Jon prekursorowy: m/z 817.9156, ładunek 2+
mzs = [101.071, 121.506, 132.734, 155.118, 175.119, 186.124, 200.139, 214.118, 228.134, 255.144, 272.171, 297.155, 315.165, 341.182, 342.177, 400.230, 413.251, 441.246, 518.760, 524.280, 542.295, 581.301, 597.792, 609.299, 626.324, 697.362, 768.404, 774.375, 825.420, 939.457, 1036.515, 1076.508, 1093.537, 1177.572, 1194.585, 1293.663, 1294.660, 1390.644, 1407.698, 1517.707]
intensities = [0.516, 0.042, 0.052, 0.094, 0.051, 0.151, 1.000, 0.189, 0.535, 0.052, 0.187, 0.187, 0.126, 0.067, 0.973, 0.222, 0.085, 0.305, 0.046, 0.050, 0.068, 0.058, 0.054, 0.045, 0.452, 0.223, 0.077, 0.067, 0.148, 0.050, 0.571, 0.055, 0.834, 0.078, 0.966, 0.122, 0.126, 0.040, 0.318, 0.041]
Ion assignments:
y1	175.119
y2	272.171
y4	400.230
y6	626.324
y7	697.362
y8	768.404
y9	825.420
y10	939.457
y11	1036.515
y11++	518.760
y12	1093.537
y13	1194.585
y13++	597.792
y14	1293.663
y15	1407.698
b2	228.134
b3	342.177
b4	441.246
b5	542.295
y2-NH3	255.144
y6-NH3	609.299
y12-NH3	1076.508
b5-H2O	524.280
b6-H2O	581.301
a1	101.071
a2	200.139
a4	413.251
internal-VN-CO	186.124
internal-VN	214.118
internal-GAAP	297.155
internal-NVT	315.165
y14 isotope	1294.660
Suggested sequence: (cam)-AVNVTGPNGAAPEGAPR
Confidence: 70%
Alternative assignments: nothing close
Observed mass: 1633.817 Da

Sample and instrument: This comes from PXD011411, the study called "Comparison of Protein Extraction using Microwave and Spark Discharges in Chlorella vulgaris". The sample was sourced from Chlorella vulgaris. Pellets bead-homogenised in TRIS/NaCl/TCEP buffer with CHAPS rinse; acetone precipitation, TCEP reduction, iodoacetamide alkylation, trypsin digestion, C18 stage-tip desalting; nano-LC reversed-phase C18 245 min gradient on Q Exactive, DDA Top10 HCD, label-free. Recorded for this sample: material: whole cells; treatment: spark discharge; extract: pellet; time: directly processed. Enzymatic digestion was performed using trypsin. How were the spectra acquired? On Q Exactive, using HCD.